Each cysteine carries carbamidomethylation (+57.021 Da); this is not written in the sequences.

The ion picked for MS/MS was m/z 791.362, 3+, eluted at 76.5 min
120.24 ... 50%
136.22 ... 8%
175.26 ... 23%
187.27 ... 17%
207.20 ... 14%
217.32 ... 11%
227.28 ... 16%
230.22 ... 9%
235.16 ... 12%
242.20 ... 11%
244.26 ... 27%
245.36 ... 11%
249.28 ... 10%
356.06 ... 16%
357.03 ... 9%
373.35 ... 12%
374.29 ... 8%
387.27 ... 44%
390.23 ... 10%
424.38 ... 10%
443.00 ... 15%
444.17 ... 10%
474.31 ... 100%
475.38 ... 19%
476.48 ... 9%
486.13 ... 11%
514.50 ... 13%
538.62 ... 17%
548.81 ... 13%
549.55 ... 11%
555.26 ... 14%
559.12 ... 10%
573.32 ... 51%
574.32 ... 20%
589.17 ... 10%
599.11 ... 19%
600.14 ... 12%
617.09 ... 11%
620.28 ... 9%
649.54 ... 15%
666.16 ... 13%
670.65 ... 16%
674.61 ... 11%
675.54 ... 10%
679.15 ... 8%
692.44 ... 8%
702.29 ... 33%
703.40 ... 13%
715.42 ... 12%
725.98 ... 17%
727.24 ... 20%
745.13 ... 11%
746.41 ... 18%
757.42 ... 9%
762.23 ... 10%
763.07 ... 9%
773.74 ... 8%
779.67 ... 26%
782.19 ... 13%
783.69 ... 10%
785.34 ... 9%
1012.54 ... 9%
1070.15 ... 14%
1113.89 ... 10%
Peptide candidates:
1. AMEEGVNHM[+15.9949]WTVSAFQQ[+0.9840]HPR (confidence 40%)
2. AM[+15.9949]EEGVNHMWTVSAFQQ[+0.9840]HPR (confidence 5%)
3. something unlisted (confidence 55%)
Positional isomers that this scan does not fully resolve.
Precursor neutral mass: 2371.064 Da
Peak identities (top candidate):
120.24	Imm-F
175.26	y1+
443.00	y7++
745.13	b13++

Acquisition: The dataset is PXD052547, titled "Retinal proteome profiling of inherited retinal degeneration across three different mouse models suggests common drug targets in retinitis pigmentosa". Sample from Mus musculus. The study profiles the retinal proteome of three inherited retinal degeneration mouse models (rd10, RhoP23H/WT and Rpe65 knockout) against age- and sex-matched wild-type mice to find shared disease pathways and drug targets in retinitis pigmentosa. Cohorts were raised at two institutions and measured in three facilities with data-dependent or data-independent acquisition. The runs here are P23H heterozygous retinas from one data-dependent acquisition cohort. Digest: trypsin. Precursors were fragmented using HCD; instrument: Orbitrap Fusion Lumos. Fragments were measured at unit resolution, so match them within 0.5 m/z.